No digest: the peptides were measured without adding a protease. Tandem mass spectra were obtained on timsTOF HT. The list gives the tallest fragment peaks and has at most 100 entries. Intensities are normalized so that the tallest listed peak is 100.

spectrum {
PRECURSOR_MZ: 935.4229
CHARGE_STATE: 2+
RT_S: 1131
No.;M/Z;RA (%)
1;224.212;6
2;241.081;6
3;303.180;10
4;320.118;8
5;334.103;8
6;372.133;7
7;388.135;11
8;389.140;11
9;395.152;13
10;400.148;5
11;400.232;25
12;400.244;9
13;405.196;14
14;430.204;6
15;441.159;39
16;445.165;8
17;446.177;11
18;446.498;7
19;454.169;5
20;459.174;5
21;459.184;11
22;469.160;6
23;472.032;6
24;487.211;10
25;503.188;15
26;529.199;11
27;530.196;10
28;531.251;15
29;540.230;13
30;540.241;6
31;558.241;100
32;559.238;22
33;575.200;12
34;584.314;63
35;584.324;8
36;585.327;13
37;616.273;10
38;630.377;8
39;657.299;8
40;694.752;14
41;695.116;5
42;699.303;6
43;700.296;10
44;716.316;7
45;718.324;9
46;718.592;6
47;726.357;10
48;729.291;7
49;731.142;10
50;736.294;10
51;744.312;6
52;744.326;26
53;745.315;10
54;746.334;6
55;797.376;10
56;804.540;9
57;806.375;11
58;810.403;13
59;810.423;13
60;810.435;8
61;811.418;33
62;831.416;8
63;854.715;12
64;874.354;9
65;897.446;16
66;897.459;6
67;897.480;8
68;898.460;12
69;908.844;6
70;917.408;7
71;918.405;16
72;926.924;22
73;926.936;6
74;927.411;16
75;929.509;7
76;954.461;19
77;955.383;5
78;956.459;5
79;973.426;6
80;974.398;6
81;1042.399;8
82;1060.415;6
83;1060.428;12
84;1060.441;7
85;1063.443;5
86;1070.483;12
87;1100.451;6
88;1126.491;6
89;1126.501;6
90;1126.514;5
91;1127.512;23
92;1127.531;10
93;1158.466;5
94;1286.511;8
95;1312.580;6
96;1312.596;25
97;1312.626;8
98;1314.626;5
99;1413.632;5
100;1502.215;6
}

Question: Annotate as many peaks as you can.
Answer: 241.08 b2-H2O | 303.18 y2 | 388.14 b3 | 400.23 y3 | 441.16 b4-H2O | 459.17 b4 | 540.23 b5-H2O | 558.24 b5 | 584.31 y5 | 744.33 b6 | 797.38 y15-H2O^2 | 806.38 y15^2 | 810.40 y7 | 897.45 y8 | 954.46 y9 | 955.38 b9-H2O | 1042.40 b10-H2O | 1060.43 b10 | 1126.51 y11 | 1286.51 b12 | 1312.60 y12

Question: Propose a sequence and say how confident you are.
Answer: EEEAVWGDGSPEPSPRE-(-0.98)
Chance of being right: 99%
Lower-ranked matches: -

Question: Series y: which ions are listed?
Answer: y2, y3, y5, y7, y8, y9, y11, y12 and y15.

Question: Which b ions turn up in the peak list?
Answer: b3, b4, b5, b6, b10 and b12.

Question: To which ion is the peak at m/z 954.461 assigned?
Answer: m/z 954.461 represents y9, namely the last 9 residues (GSPEPSPRE), charge 1+.

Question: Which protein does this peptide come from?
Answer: Pro-opiomelanocortin (Pomc, P01193), residues 104 to 120.